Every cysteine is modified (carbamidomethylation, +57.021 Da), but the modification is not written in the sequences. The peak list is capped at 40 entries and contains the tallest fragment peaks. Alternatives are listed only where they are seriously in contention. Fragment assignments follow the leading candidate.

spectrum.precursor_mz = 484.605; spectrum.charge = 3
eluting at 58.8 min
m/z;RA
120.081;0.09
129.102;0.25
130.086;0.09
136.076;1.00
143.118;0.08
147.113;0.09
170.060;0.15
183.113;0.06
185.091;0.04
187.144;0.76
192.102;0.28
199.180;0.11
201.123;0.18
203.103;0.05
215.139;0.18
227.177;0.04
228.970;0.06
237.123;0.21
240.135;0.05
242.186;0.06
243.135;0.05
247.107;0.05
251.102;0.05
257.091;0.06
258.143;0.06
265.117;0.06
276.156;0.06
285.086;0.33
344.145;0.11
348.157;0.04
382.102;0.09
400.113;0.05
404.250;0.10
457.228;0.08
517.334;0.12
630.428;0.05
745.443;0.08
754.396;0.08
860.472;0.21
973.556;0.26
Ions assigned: 136.076: immonium Y | 187.144: int. TI-CO | 973.556: y_8 | 129.102: y_1-H2O | 860.472: y_7 | 237.123: a_2 | 215.139: int. TI | 517.334: y_4 | 344.145: int. IDD | 199.180: int. II-CO | 404.250: y_3 | 147.113: y_1 | 130.086: y_1-NH3 | 457.228: int. IIDD | 745.443: y_6 | 258.143: y_2-H2O | 242.186: int. LK | 265.117: b_2 | 276.156: y_2 | 203.103: int. TT | 247.107: b_2-H2O | 348.157: b_3-H2O | 185.091: int. TT-H2O | 227.177: int. II
Proposed sequence: YTTIIDDILKEK
Probability correct: 99%
Other possibilities: none
Elemental formula: C66H110N14O22; Bond coverage: 8 of 11; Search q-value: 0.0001; Measured neutral mass: 1450.793 Da; Residues whose order the peaks leave open: Y1-T2, T3-I4, D7-I8

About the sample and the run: Protein digestion was performed with trypsin. The measurements used Orbitrap Exploris 480 as the mass spectrometer and HCD for fragmentation.